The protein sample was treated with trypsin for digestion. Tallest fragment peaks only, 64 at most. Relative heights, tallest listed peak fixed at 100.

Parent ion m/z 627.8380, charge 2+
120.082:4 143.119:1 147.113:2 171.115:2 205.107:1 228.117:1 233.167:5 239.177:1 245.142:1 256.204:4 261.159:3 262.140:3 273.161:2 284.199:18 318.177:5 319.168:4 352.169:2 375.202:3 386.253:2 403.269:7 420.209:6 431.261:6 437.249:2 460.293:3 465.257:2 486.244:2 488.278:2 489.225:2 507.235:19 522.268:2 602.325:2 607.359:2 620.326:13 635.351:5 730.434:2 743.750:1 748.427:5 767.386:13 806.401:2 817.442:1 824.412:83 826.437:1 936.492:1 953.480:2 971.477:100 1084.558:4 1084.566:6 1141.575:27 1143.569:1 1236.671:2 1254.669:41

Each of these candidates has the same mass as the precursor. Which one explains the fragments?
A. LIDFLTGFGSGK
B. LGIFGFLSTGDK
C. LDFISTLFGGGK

Option B. How many b and y ions does each candidate match? 2 for A, 19 for B and 5 for C.

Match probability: 0.99
Peak identities: 147.113: y1 | 262.140: y2 | 319.168: y3 | 420.209: y4 | 507.235: y5 | 620.326: y6 | 767.386: y7 | 824.412: y8 | 971.477: y9 | 486.244: y9^2 | 1084.566: y10 | 1141.575: y11 | 171.115: b2 | 284.199: b3 | 431.261: b4 | 488.278: b5 | 635.351: b6 | 748.427: b7 | 936.492: b9 | 489.225: y5-H2O | 602.325: y6-H2O | 375.202: y7-H2O^2 | 806.401: y8-H2O | 953.480: y9-H2O | 730.434: b7-H2O | 817.442: b8-H2O | 143.119: a2 | 256.204: a3 | 403.269: a4 | 460.293: a5 | 607.359: a6 | 1254.669: precursor | 233.167: internal-IF-CO | 261.159: internal-IF | 318.177: internal-GIF | 352.169: internal-FGF | 120.082: Imm-F